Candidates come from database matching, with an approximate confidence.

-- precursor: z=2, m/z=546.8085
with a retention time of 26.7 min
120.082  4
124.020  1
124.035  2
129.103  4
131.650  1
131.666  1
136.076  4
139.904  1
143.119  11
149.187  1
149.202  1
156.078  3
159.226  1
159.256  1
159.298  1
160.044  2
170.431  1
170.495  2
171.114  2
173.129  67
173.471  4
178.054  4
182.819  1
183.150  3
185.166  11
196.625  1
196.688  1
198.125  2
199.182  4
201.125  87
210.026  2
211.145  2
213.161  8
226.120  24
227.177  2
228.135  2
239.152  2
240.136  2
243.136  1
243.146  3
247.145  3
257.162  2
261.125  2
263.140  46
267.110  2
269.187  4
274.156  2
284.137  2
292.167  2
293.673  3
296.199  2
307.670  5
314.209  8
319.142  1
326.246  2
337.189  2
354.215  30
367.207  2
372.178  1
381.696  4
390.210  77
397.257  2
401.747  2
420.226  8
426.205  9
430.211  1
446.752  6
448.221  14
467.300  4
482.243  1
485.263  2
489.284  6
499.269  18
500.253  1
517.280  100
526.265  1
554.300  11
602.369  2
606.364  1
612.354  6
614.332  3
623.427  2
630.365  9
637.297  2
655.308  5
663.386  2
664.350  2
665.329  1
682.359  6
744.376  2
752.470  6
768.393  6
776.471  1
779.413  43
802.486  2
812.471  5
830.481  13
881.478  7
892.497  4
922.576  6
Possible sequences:
1) SLLPQKYPF - firm, 99%
Modified residues: none
Elemental formula: C54H81N11O13
Theoretical neutral mass: 1091.6015 Da
Intensity explained: 73%
Bonds covered: 6 of 8
Protein: 3-hydroxyacyl-[acyl-carrier-protein] dehydratase (fabZ, Q1Q2X5)
Residues: 9-17
Specificity: one end was not made by the enzyme
Order not shown by the fragments: S1-L2, P8-F9
Peaks accounted for: 120.082: Imm-F; 136.076: Imm-Y; 173.129: a(2); 183.150: internal-LP-CO; 198.125: internal-PQ-CO; 199.182: internal-LL-CO; 201.125: b(2); 211.145: internal-LP; 226.120: internal-PQ; 227.177: internal-LL; 257.162: internal-QK; 261.125: internal-YP; 263.140: y(2); 292.167: internal-KY; 296.199: b(3)-H2O; 314.209: b(3); 354.215: internal-PQK; 381.696: y(6)-NH3²⁺; 390.210: y(6)²⁺; 420.226: internal-QKY; 426.205: y(3); 446.752: y(7)²⁺; 467.300: internal-LPQK; 517.280: internal-PQKY; 554.300: y(4); 614.332: internal-PQKYP; 665.329: y(5)-NH3; 682.359: y(5); 779.413: y(6); 802.486: a(7); 812.471: b(7)-H2O; 830.481: b(7); 892.497: y(7)

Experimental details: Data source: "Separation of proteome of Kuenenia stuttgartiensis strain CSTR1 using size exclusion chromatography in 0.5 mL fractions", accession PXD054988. The biological material was derived from Candidatus Kuenenia stuttgartensis. Digestion enzyme: trypsin. Fragment spectra were generated by HCD and measured on Orbitrap Fusion.